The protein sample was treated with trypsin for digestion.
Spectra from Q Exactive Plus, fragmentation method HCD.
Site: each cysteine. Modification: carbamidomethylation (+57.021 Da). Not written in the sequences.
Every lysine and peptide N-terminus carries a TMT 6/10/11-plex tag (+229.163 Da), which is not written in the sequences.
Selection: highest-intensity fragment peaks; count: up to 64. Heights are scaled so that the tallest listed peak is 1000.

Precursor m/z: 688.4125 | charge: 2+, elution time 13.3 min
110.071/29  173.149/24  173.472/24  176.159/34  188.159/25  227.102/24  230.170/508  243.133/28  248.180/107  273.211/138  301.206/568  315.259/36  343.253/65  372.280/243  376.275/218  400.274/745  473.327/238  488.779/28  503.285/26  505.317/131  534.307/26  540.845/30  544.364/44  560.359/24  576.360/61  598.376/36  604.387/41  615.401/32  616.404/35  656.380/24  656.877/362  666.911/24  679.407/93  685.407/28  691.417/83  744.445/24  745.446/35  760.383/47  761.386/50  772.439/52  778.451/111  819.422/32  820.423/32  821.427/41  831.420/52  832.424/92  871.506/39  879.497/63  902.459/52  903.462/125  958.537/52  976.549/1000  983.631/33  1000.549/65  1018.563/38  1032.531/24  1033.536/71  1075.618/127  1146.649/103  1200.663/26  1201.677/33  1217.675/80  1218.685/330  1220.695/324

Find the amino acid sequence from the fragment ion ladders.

With m/z 688.4125 and charge 2+, the precursor has a neutral mass of 1374.810 Da.

From a start of water plus a proton (19.018), the y ions read from the C-terminal end:
y1 376.275: +357.257 = K(+229.16)
y2 505.317: +129.042 = E
y3 604.387: +99.070 = V
y4 691.417: +87.030 = S
y5 778.451: +87.034 = S
y6 879.497: +101.046 = T
y7 976.549: +97.052 = P
y8 1075.618: +99.069 = V
The last y ion falls 300.20 short of MH+, which corresponds to A with the terminal +229.16

Starting from a proton (1.007), the b series reads from the N-terminus:
b1 301.206: +300.199 = A with the terminal +229.16
b2 400.274: +99.068 = V
b4 598.376: +198.102 = a gap that may be P + T (this step gives no order)
b5 685.407: +87.031 = S
b6 772.439: +87.032 = S
b7 871.506: +99.067 = V
b8 1000.549: +129.043 = E
Going from the last b ion to the whole peptide (MH+ minus water): 357.26 = K(+229.16)

This spectrum was matched to AVPTSSVEK, which has a computed mass of 1374.812 Da.

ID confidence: 0.99
Peak labels: y7 at 976.549, b2 at 400.274, b1 at 301.206, whole tag at 230.170, a2 at 372.280, y1 at 376.275, a1 at 273.211, y2 at 505.317, y8 at 1075.618, y5 at 778.451, precursor-H2O++ at 679.407, y4 at 691.417, b8 at 1000.549, y6 at 879.497, b6 at 772.439, y7-H2O at 958.537, y3 at 604.387, b7 at 871.506, b4 at 598.376, b5 at 685.407, y7++ at 488.779
Further peaks fit a co-eluting peptide: LCQEAAPK (2+, m/z 687.89): y2 at 473.327, b2 at 503.285, y3 at 544.364, y4 at 615.401, y5 at 744.445, b4 at 760.383, b5 at 831.420, b6 at 902.459, y7 at 1032.531